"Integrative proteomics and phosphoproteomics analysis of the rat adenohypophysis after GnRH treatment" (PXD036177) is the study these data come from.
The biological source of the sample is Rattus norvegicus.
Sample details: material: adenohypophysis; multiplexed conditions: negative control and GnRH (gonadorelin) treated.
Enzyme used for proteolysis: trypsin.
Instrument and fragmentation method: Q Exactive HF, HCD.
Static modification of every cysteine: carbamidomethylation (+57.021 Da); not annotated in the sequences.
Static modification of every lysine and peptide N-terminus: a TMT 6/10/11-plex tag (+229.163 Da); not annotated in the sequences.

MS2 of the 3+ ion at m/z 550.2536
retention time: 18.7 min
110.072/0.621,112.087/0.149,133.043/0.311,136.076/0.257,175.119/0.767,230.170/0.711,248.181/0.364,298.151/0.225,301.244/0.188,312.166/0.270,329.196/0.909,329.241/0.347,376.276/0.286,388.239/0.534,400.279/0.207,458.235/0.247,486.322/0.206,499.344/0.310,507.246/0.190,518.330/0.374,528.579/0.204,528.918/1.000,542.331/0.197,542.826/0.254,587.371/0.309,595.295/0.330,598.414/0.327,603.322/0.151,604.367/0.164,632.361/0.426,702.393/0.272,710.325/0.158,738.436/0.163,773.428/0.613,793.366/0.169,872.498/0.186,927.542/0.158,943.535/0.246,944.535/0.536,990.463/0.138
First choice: TGPFCM[Oxidation]DHEPGR - very high
Modified residues: oxidation on M6 | Error: +3.2 ppm | Explained intensity: 52% | Cleavages seen: 7 of 11
Labelled peaks: 110.072 -> imm(H), 112.087 -> imm(R-17), 133.043 -> imm(C(cam)), 175.119 -> y1, 230.170 -> cleaved tag, 298.151 -> y5(2+), 312.166 -> y3-17, 329.196 -> y3, 388.239 -> b2, 458.235 -> y4, 528.918 -> precursor-64(3+), 595.295 -> y5, 604.367 -> a4, 632.361 -> b4, 710.325 -> y6, 990.463 -> b7-64